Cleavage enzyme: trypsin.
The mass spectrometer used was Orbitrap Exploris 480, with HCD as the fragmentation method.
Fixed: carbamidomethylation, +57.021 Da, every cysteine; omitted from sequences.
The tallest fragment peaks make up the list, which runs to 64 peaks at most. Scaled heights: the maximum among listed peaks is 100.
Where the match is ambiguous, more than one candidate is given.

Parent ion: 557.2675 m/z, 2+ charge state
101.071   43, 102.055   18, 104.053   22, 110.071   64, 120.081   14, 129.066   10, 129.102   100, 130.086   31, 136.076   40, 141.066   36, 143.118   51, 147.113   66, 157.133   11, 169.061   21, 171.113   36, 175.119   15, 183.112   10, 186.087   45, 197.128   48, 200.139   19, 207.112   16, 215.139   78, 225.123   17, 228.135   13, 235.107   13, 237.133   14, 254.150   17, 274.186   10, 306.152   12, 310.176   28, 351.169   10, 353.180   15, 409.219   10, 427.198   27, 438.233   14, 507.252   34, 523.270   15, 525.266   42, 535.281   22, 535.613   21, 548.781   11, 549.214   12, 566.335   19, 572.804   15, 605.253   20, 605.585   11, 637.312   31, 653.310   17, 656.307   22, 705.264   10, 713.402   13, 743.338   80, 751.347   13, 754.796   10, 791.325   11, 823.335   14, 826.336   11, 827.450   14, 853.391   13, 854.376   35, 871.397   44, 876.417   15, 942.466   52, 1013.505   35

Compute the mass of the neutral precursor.
1112.520 Da, where the mass equals 2 times (m/z − 1.00728).

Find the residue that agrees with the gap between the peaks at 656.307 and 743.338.
The spacing of 87.031 matches serine (S), whose residue mass is 87.032.

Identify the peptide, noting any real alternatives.
EIQSMSGAYK
How sure: near certain

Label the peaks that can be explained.
  147.113 y1
  310.176 y2
  438.233 y4
  525.266 y5
  656.307 y6
  743.338 y7
  871.397 y8
  129.102 y1-H2O
  130.086 y1-NH3
  507.252 y5-H2O
  853.391 y8-H2O
  854.376 y8-NH3
  427.198 y8-H2O++
  225.123 b2-H2O
  353.180 b3-H2O
  102.055 a1
  215.139 a2
  101.071 immonium Q
  104.053 immonium M
  136.076 immonium Y

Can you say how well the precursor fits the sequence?
Theoretical m/z = 557.2659, thus error = +2.9 ppm.

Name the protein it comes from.
Multidrug resistance protein MexB (mexB_1, A0A6N2TDG9, Bacteroides intestinalis), residues 70 to 79; it is shared, with other genes numbering 5.

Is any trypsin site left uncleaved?
None.